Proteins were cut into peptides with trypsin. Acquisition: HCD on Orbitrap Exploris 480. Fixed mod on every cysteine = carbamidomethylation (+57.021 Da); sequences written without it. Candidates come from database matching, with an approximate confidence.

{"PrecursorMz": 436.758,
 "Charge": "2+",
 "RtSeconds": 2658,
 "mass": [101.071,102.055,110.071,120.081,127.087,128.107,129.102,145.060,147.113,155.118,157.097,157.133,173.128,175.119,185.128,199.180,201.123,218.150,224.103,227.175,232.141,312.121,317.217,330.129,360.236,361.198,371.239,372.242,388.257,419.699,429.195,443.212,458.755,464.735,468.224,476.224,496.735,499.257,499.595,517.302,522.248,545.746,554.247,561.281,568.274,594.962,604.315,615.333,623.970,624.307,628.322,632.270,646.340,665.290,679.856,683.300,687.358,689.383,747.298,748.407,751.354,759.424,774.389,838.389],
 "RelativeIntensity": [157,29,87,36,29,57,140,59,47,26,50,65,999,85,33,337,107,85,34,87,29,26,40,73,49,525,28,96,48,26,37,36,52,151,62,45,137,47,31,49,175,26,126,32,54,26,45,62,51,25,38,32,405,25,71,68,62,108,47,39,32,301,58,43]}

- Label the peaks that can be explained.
  646.340 [y6], 199.180 [a2], 759.424 [y7], 129.102 [y1-H2O], 201.123 [y2-NH3], 227.175 [b2], 218.150 [y2], 330.129 [EEA internal], 517.302 [y5], 388.257 [y4], 147.113 [y1], 317.217 [y3], 429.195 [EEAV internal], 443.212 [LEEA internal], 102.055 [E immonium], 312.121 [EEA-H2O internal]

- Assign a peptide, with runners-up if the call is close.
    ILEEAVAK - 0.99

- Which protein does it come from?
  Asparagine--tRNA ligase (asnS, A6LIA1, Parabacteroides distasonis), residues 318 to 325 (shared; other genes: 2).

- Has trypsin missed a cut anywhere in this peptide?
  None present.

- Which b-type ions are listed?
  b2.

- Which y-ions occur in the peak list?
  y1, y2, y3, y4, y5, y6 and y7.